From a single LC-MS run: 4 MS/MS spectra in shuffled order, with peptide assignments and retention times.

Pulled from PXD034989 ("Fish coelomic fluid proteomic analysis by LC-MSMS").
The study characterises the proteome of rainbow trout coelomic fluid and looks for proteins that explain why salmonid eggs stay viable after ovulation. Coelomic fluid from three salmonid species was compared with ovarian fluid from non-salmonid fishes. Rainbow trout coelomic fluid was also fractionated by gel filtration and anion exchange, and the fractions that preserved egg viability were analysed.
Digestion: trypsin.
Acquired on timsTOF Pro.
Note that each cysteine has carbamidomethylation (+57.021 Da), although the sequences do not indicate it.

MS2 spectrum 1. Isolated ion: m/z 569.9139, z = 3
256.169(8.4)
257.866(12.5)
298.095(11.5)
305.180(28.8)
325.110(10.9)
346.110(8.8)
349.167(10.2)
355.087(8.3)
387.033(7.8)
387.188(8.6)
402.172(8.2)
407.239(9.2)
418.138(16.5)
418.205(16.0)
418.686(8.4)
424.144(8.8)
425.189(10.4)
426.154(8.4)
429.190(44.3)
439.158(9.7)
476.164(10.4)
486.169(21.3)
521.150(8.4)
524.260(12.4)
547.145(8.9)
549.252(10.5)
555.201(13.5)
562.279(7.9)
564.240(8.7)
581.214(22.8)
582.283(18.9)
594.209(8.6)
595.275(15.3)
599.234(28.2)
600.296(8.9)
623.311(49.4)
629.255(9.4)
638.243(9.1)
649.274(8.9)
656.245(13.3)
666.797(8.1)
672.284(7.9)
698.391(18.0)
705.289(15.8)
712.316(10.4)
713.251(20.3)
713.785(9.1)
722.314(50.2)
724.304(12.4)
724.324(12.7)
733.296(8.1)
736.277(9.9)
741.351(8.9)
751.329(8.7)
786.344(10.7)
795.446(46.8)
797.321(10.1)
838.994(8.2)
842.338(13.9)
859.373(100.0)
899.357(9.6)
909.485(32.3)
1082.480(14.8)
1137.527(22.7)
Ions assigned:
ion	m/z
y3	305.180
y5	562.279
y6	722.314
y7	859.373
y12^2	666.797
y13^2	724.304
b7	736.277
y6-NH3	705.289
y7-NH3	842.338
b7-CH4SO	672.284
parent-NH3^3	564.240
int CQE	418.138
int HCQ	426.154
Potential peptides:
#1 M[Oxidation]IDGSSEIHCQETGK	99%
Eluted at 14.2 min

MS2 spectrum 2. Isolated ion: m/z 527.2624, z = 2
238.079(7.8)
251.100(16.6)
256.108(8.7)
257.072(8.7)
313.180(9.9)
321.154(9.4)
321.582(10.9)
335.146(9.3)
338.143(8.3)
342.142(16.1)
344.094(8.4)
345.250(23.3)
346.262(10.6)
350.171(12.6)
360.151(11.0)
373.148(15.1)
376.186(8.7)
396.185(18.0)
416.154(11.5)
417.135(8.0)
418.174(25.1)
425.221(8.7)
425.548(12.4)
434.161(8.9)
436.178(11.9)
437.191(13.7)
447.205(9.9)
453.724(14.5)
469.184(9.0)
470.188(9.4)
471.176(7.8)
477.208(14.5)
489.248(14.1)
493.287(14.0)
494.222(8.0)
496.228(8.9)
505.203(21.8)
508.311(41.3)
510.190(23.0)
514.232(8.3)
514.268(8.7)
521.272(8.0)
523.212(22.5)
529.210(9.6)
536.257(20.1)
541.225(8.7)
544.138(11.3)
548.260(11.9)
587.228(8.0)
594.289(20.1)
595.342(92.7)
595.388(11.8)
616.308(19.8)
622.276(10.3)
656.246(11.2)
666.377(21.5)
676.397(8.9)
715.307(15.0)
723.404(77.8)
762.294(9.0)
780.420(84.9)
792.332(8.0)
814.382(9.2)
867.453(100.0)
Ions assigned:
ion	m/z
y3	345.250
y4	508.311
y5	595.342
y6	666.377
y7	723.404
y8	780.420
y9	867.453
y9-H2O^2	425.221
int SYV	350.171
Potential peptides:
#1 GESGGASYVVK	99%
Eluted at 12.9 min

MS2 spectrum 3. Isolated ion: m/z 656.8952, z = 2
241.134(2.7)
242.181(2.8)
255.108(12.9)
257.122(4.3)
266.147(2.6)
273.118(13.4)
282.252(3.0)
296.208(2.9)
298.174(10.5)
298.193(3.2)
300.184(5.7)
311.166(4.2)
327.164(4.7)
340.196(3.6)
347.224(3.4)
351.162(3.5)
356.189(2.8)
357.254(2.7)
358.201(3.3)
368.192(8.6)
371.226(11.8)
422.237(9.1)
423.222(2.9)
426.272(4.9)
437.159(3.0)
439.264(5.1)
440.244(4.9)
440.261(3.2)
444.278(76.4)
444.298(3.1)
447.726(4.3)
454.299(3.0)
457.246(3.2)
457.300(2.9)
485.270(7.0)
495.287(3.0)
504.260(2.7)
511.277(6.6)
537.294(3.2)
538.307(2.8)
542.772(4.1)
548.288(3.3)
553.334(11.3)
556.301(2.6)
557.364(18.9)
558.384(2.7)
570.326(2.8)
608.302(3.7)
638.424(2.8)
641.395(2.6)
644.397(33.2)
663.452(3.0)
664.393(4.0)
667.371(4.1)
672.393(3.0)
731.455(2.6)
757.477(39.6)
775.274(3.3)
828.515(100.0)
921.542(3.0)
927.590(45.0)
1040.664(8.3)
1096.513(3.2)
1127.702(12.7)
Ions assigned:
ion	m/z
y3	347.224
y4	444.278
y5	557.364
y6	644.397
y7	757.477
y8	828.515
y9	927.590
y10	1040.664
y11	1127.702
b3	273.118
b5	485.270
b6	556.301
y4-H2O	426.272
b3-H2O	255.108
b4-H2O	368.192
b6-H2O	538.307
int SLP	298.174
int SLVA	371.226
Potential peptides:
#1 GQSLVALSLPVTK	99%
Eluted at 68.9 min

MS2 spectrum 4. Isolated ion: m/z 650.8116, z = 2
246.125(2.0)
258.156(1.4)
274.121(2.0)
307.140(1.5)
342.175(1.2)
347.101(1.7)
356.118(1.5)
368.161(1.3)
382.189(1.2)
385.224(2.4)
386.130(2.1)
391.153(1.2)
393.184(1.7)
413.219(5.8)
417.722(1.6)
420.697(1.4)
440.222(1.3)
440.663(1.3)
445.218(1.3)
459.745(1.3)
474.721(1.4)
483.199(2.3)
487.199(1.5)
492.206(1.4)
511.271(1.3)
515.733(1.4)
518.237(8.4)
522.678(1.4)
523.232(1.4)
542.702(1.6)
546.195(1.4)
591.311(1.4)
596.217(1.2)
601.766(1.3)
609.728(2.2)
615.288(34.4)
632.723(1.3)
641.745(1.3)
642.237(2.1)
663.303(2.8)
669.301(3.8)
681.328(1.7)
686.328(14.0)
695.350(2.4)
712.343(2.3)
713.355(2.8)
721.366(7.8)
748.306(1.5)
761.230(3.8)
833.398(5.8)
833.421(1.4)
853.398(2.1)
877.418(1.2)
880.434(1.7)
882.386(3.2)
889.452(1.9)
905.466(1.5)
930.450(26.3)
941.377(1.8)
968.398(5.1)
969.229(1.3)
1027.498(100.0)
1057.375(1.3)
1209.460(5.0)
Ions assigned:
ion	m/z
y2	307.140
y4	518.237
y7	833.398
y8	930.450
y9	1027.498
b2	274.121
b5	615.288
b6	686.328
b8	880.434
y6-NH3	669.301
a2	246.125
int PPFA	413.219
Potential peptides:
#1 CIPPFAPPNCK	99%
Eluted at 45.8 min